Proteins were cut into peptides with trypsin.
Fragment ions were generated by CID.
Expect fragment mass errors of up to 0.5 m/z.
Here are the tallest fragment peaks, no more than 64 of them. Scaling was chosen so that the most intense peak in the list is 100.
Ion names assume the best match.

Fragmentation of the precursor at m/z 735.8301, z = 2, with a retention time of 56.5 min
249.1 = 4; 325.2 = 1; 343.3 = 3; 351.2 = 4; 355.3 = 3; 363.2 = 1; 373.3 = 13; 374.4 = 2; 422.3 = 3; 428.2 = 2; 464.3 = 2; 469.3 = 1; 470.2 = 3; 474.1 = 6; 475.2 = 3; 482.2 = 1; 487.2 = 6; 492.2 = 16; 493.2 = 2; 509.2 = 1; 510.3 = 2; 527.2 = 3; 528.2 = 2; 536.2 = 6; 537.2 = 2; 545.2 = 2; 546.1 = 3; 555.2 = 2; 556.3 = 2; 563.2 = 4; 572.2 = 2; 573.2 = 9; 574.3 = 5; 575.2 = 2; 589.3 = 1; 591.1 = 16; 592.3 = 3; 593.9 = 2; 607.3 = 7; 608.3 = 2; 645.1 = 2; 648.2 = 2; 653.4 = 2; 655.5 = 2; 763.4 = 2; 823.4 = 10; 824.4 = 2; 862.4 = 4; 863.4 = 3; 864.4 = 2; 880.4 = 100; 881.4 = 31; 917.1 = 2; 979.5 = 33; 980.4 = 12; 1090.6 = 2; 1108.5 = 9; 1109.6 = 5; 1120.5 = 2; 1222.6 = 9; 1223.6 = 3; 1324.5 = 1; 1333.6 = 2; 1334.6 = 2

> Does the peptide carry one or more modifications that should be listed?
Yes, oxidation on M1.

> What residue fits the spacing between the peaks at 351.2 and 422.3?
Observed 71.1, residue mass 71.0, matched to alanine (A).

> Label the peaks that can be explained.
249.1 → b2+
351.2 → y3+
422.3 → y4+
474.1 → b4-H2O+
492.2 → b4+
493.2 → b4+ iso1
536.2 → y5+
537.2 → y5+ iso1
563.2 → a5+
573.2 → b5-H2O+
591.1 → b5+
592.3 → b5+ iso1
607.3 → y6+
608.3 → y6+ iso1
763.4 → b7+
823.4 → y8+
824.4 → y8+ iso1
862.4 → y9-H2O+
880.4 → y9+
881.4 → y9+ iso1
979.5 → y10+
980.4 → y10+ iso1
1090.6 → y11-H2O+
1108.5 → y11+
1109.6 → y11+ iso1
1120.5 → b11+
1222.6 → y12+
1223.6 → y12+ iso1
1324.5 → b13+

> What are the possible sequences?
M[Oxidation]TNEVGDTANAGFK [99%]